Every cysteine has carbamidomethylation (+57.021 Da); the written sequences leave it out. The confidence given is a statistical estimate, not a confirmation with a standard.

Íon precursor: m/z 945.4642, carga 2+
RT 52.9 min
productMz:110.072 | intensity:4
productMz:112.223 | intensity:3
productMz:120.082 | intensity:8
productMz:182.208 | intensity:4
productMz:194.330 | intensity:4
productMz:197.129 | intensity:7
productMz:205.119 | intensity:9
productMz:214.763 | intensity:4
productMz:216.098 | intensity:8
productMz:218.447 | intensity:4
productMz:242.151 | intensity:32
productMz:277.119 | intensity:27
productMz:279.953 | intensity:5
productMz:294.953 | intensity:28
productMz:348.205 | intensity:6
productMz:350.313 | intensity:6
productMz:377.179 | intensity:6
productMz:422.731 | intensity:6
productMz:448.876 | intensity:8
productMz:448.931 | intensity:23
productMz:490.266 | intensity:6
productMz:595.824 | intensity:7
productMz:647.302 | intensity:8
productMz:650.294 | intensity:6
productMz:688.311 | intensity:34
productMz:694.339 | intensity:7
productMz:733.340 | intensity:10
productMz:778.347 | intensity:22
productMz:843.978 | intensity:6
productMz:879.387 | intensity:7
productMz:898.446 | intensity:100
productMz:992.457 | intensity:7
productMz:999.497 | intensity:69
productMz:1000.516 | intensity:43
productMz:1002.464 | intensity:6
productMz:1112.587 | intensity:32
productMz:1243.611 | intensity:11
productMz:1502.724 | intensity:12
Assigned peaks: 205.119 y2 +SV | 688.311 y6 | 898.446 y8 +PL | 999.497 y9 +T | 1112.587 y10 +L | 1243.611 y11 +M | 242.151 b3 +GAI | 647.302 b6 +FEE | 778.347 b7 +M | 216.098 int(SQ) | 277.119 int(FE) | 348.205 int(PLH) | 694.339 int(PLHMSQ) | 110.072 imm(H) | 120.082 imm(F)
Interpretation: GAIFEEMLTPLHMSQSV - probable, 90%
Mass error: +4.0 ppm | Bond coverage: 7 of 16 | From protein: BTB/POZ domain-containing protein KCTD9 (KCTD9, Q7L273) | Position in protein: 372-388 | Measured neutral mass: 1888.914 Da | Order not fixed by the main ion series: G1-I3, F4-E6, P10-L11, H12-Q15, S16-V17

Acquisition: The biological material was derived from Homo sapiens. Precursors were fragmented using HCD.